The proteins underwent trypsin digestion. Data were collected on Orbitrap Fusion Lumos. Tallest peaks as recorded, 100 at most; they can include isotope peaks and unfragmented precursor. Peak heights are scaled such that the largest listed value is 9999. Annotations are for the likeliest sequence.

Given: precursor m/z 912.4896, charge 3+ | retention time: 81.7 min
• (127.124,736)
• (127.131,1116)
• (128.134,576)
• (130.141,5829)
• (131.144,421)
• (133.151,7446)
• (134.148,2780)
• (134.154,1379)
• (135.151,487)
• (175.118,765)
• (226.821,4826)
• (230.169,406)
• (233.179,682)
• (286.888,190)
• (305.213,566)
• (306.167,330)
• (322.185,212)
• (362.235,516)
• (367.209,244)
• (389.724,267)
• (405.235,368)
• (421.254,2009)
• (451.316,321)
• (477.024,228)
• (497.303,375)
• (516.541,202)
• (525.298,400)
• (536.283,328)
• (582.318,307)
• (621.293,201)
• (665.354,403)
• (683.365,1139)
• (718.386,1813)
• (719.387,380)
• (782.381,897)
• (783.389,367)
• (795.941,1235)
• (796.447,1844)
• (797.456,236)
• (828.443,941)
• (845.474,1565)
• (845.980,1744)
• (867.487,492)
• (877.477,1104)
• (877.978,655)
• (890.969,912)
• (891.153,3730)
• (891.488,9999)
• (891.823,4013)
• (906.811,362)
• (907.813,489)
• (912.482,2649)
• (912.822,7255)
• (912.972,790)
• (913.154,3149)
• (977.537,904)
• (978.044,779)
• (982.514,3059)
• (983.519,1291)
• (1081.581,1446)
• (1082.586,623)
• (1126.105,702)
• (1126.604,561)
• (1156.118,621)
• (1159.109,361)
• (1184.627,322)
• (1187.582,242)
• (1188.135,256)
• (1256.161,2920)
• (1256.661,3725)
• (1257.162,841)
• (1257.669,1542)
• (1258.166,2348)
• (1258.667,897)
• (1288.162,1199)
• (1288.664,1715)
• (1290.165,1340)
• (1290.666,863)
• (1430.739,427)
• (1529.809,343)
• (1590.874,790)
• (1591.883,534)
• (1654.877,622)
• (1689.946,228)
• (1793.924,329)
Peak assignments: 175.118 is y1, 322.185 is y2, 421.254 is y3, 536.283 is y4, 782.381 is y6, 1654.877 is y11, 877.477 is y12^2, 362.235 is b1, 525.298 is b2, 582.318 is b3, 683.365 is b4, 796.447 is b5, 867.487 is b6, 982.514 is b7, 1081.581 is b8, 977.537 is b13^2, 718.386 is y6-64, 1590.874 is y11-64, 1689.946 is y12-64, 845.474 is y12-64^2, 665.354 is b4-18, 497.303 is a2, 891.153 is parent-64^3, 906.811 is parent-17^3, 912.482 is parent^3, 305.213 is tag ion, 127.124 is reporter ion, 127.131 is reporter ion, 128.134 is reporter ion, 130.141 is reporter ion, 131.144 is reporter ion, 133.151 is reporter ion, 134.148 is reporter ion, 134.154 is reporter ion, 135.151 is reporter ion, 719.387 is y6-64 13C, 783.389 is y6 13C, 797.456 is b5 13C, 845.980 is y12-64^2 13C, 877.978 is y12^2 13C, 891.488 is parent-64^3 13C, 891.823 is parent-64^3 13C2, 912.822 is parent^3 13C, 913.154 is parent^3 13C2, 978.044 is b13^2 13C, 983.519 is b7 13C, 1082.586 is b8 13C, 1591.883 is y11-64 13C
Leading candidate: [+304.2071]-GYGTLADVPEK[+304.2071]VDM[+15.9949]VDVFR
Match probability: 99%
Elemental formula: C110[13C]14H197N25[15N]4O37S | Theoretical neutral mass: 2734.4497 Da | Mass error: -1.0 ppm | Share of listed intensity explained: 70% | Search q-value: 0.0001 | Precursor neutral mass: 2734.447 Da | Residues whose order the peaks leave open: P9-D13, M14-V15